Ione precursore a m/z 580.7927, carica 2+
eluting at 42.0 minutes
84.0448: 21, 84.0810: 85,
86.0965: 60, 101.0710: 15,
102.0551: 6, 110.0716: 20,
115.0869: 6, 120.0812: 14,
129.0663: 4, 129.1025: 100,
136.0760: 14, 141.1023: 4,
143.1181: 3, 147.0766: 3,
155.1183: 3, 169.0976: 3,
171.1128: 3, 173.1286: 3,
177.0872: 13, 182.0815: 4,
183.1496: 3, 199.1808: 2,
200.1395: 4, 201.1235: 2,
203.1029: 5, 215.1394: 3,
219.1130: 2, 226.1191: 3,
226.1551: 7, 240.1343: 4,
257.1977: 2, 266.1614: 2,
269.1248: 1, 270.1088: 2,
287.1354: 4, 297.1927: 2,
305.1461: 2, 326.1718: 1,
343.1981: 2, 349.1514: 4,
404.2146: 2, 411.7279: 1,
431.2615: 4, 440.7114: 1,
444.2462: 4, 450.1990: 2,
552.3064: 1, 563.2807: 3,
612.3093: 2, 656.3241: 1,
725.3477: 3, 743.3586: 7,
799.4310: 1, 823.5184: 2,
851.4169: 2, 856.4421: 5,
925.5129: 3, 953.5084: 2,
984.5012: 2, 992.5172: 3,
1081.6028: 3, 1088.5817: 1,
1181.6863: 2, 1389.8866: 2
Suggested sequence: KSIDPDSIQSA, 99%
PTMs: none
Molecular formula: C48H81N13O20
Error: -1.1 ppm
Share of listed intensity explained: 44%
Bonds covered: 5 of 10
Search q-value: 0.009
Protein: Protein strawberry notch homolog 1 (SBNO1, A3KN83)
Residues: 793-803
What each peak is:
84.0448: 21 [Imm-Q-17], 84.0810: 85 [Imm-K-17],
86.0965: 60 [Imm-L/I], 101.0710: 15 [Imm-Q],
102.0551: 6 [unknown], 110.0716: 20 [unknown],
115.0869: 6 [unknown], 120.0812: 14 [unknown],
129.0663: 4 [unknown], 129.1025: 100 [unknown],
136.0760: 14 [unknown], 141.1023: 4 [unknown],
143.1181: 3 [unknown], 147.0766: 3 [unknown],
155.1183: 3 [unknown], 169.0976: 3 [unknown],
171.1128: 3 [unknown], 173.1286: 3 [unknown],
177.0872: 13 [y2], 182.0815: 4 [unknown],
183.1496: 3 [unknown], 199.1808: 2 [unknown],
200.1395: 4 [unknown], 201.1235: 2 [unknown],
203.1029: 5 [unknown], 215.1394: 3 [unknown],
219.1130: 2 [unknown], 226.1191: 3 [unknown],
226.1551: 7 [unknown], 240.1343: 4 [unknown],
257.1977: 2 [unknown], 266.1614: 2 [unknown],
269.1248: 1 [unknown], 270.1088: 2 [unknown],
287.1354: 4 [y3-18], 297.1927: 2 [unknown],
305.1461: 2 [y3], 326.1718: 1 [internal IDP],
343.1981: 2 [unknown], 349.1514: 4 [unknown],
404.2146: 2 [unknown], 411.7279: 1 [unknown],
431.2615: 4 [unknown], 440.7114: 1 [unknown],
444.2462: 4 [b4], 450.1990: 2 [unknown],
552.3064: 1 [unknown], 563.2807: 3 [unknown],
612.3093: 2 [unknown], 656.3241: 1 [b6],
725.3477: 3 [b7-18], 743.3586: 7 [b7],
799.4310: 1 [unknown], 823.5184: 2 [unknown],
851.4169: 2 [unknown], 856.4421: 5 [b8],
925.5129: 3 [unknown], 953.5084: 2 [unknown],
984.5012: 2 [b9], 992.5172: 3 [unknown],
1081.6028: 3 [unknown], 1088.5817: 1 [unknown],
1181.6863: 2 [unknown], 1389.8866: 2 [unknown]

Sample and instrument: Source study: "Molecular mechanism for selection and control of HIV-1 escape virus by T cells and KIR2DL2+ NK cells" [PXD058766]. The study covers Homo sapiens and Human immunodeficiency virus 1. Conditions of this sample: strain: CD4.221-C*12:02; material: B lymphoblastoid cells; treatment: HIV-1 NL4-3 PolV472A infection; genotype: virus Pol V472A mutant; time: 3 days post infection; extract: HLA class I peptides (W6/32 immunoprecipitation); fraction: even fraction pool. The peptides were analyzed without enzymatic digestion. Mass spectrometer: Q Exactive HF.